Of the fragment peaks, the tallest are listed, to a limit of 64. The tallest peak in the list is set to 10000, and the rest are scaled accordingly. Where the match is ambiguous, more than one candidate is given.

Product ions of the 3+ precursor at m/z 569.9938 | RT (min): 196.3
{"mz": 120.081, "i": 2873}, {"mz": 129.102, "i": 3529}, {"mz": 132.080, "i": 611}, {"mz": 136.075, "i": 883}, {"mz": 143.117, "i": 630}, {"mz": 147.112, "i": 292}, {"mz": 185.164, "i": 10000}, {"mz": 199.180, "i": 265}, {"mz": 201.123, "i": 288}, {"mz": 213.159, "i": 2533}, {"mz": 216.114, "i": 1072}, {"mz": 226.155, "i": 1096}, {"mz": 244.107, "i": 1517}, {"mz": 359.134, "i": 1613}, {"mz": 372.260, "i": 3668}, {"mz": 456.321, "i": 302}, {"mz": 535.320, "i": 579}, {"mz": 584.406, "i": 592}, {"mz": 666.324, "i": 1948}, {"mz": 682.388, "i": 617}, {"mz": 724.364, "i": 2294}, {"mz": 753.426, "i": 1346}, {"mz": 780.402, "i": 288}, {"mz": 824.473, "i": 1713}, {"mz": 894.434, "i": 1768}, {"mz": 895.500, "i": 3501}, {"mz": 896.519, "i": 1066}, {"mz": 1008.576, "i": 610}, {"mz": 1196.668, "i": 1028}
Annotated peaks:
mz,ion
147.112,y1 +K
372.260,y3 +PK
535.320,y4 +Y
682.388,y5 +F
753.426,y6 +A
824.473,y7 +A
895.500,y8 +A
1008.576,y9 +L
1196.668,y11 +ST
213.159,b2 +LV
129.102,y1-H2O
185.164,a2
201.123,int. IS
226.155,int. PK
120.081,immonium F
136.075,immonium Y
Interpretation: LVEGISTLAAAFYPKK (99%)
Modified residues: none | Elemental formula: C81H130N18O22 | Monoisotopic mass: 1706.9607 Da | Precursor mass error: -0.7 ppm | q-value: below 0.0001 | Protein's organism: Pseudomonas putida | Neutral mass: 1706.960 Da | Order taken from the database: L1-V2, E3-I5, S6-T7, P14-K15

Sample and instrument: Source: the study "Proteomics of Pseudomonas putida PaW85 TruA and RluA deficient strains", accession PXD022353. The specimen is from Pseudomonas putida KT2440. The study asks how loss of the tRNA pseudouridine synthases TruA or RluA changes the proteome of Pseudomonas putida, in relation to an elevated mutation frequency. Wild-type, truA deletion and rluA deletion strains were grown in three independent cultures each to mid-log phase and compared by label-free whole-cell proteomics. Experimental condition: strain: PaW85 (KT2440 isogenic); material: whole cells; genotype: rluA deletion; medium: M9 glucose + casamino acids; time: mid-log phase. Protease for the digest: trypsin. Acquisition instrument: LTQ Orbitrap XL.